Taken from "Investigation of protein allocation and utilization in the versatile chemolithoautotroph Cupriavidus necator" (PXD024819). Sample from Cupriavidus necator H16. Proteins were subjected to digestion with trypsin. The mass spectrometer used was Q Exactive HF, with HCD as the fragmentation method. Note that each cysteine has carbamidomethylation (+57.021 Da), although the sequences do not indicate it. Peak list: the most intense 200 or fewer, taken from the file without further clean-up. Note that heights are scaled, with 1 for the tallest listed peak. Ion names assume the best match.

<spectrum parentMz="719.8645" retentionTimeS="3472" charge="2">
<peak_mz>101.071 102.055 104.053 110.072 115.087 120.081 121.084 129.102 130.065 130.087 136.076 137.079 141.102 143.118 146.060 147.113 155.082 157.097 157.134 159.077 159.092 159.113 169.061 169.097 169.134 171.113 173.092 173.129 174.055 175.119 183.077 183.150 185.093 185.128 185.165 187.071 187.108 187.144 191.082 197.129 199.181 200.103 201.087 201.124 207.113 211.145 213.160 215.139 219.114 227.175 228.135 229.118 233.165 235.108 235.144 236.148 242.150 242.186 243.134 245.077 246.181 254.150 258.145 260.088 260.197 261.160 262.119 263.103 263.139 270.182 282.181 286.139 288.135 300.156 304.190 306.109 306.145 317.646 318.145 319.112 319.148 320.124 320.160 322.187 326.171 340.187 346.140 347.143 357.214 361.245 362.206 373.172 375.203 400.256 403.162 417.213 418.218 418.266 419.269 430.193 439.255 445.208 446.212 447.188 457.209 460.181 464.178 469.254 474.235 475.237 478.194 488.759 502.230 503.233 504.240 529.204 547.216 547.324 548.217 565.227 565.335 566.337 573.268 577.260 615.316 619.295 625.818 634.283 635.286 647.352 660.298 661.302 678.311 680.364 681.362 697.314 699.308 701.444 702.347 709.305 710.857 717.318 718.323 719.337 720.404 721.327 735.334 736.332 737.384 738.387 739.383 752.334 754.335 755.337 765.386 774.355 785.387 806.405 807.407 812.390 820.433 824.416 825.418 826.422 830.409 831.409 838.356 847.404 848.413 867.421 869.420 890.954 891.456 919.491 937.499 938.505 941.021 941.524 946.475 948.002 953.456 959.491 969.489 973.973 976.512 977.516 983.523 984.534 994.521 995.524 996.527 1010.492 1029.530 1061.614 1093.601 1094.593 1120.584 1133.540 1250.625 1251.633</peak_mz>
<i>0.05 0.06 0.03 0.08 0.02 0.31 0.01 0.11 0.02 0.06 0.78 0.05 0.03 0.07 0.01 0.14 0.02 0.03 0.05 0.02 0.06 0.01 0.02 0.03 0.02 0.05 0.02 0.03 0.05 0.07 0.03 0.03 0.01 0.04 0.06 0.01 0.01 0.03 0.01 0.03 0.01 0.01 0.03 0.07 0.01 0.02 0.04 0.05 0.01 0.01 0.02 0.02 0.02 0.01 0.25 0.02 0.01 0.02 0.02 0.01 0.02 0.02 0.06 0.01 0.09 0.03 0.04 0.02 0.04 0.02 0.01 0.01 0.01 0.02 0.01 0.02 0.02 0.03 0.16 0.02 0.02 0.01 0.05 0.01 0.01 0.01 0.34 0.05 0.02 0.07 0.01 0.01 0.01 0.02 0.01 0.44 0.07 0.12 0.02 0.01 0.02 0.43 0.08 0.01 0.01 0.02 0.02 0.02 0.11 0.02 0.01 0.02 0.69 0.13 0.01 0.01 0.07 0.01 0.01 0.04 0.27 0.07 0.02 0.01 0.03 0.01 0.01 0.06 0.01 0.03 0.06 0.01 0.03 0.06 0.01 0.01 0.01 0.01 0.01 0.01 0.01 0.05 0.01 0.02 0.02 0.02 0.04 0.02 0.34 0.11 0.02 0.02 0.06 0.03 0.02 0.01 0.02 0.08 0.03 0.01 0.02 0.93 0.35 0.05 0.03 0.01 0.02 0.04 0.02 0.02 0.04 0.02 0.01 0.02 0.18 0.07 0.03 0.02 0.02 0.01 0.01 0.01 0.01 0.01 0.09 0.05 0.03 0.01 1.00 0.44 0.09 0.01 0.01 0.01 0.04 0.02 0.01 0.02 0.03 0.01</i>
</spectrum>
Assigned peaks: 147.113: y1, 260.197: y2, 361.245: y3, 418.266: y4, 565.335: y5, 680.364: y6, 737.384: y7, 824.416: y8, 937.499: y9, 469.254: y9(2+), 994.521: y10, 183.077: b2, 346.140: b3, 445.208: b4, 502.230: b5, 615.316: b6, 702.347: b7, 129.102: y1-H2O, 130.087: y1-NH3, 242.186: y2-H2O, 400.256: y4-H2O, 547.324: y5-H2O, 806.405: y8-H2O, 919.491: y9-H2O, 976.512: y10-H2O, 488.759: y10-H2O(2+), 155.082: a2, 318.145: a3, 417.213: a4, 474.235: a5, 710.857: prec-H2O(2+), 143.118: int GL-CO, 157.097: int VG, 159.077: int GT, 171.113: int GL, 173.129: int LS-CO, 187.144: int TI-CO, 197.129: int TI-H2O, 201.124: int LS, 207.113: int AY-CO, 215.139: int TI, 235.108: int AY, 235.144: int YV-CO, 258.145: int GLS, 260.088: int SGD, 263.103: int DF, 263.139: int YV, 270.182: int VGL, 288.135: int FGT-H2O, 306.145: int FGT, 320.124: int GDF, 320.160: int YVG, 357.214: int VGLS, 373.172: int LSGD, 101.071: imm(Q), 120.081: imm(F), 136.076: imm(Y), 121.084: imm(F) 13C, 137.079: imm(Y) 13C, 236.148: int YV-CO 13C, 319.148: a3 13C, 347.143: b3 13C, 418.218: a4 13C, 419.269: y4 13C, 446.212: b4 13C, 475.237: a5 13C, 503.233: b5 13C, 504.240: b5 13C2, 566.337: y5 13C, 681.362: y6 13C, 738.387: y7 13C, 807.407: y8-H2O 13C, 825.418: y8 13C, 826.422: y8 13C2, 938.505: y9 13C, 977.516: y10-H2O 13C, 995.524: y10 13C, 996.527: y10 13C2
Proposed sequence: [Gln->pyro-Glu]-QAYVGLSGDFGTIK
Match confidence: 99%
Lower-ranked matches: none found
PTMs: cyclisation to pyroglutamate on the N-terminus | Elemental formula: C66H99N15O21 | Calculated monoisotopic mass: 1437.7140 Da | Bond coverage: 12 of 13 | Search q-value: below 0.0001 | Protein: Porin (H16_A0083, Q0KFI6) | Location: 105-118 | Neutral mass: 1437.714 Da | Stretches of unproven order: Q1-A2